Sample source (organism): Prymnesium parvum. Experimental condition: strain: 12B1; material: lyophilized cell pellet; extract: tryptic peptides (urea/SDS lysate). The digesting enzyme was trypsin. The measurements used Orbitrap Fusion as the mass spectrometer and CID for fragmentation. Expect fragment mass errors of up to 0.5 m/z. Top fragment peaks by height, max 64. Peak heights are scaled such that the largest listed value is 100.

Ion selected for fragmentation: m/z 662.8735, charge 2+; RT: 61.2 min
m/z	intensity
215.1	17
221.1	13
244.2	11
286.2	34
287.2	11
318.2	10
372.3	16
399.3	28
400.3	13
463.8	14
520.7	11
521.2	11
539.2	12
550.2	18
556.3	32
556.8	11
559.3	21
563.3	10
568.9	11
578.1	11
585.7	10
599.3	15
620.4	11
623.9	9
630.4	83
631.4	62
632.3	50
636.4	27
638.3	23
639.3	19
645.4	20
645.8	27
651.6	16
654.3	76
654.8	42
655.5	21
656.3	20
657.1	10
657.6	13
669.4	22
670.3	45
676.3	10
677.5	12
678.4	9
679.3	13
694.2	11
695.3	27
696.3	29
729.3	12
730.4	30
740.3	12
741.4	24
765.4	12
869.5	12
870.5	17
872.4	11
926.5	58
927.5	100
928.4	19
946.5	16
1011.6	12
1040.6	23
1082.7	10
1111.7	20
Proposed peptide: TIAIGEAPVTGAPK (prob. 99%)
Theoretical neutral mass: 1323.7398 Da; Precursor mass error: -5.6 ppm; Share of listed intensity explained: 25%; Backbone bonds with an ion: 7 of 13; Organism: Prymnesium parvum; Neutral mass: 1323.732 Da
Marked peaks: y2 244.2, y4 372.3, y7 669.4, y9 869.5, y10 926.5, y10²⁺ 463.8, b2 215.1, b3 286.2, b4 399.3, b7-H2O 638.3, precursor-H2O²⁺ 654.3, precursor-NH3²⁺ 654.8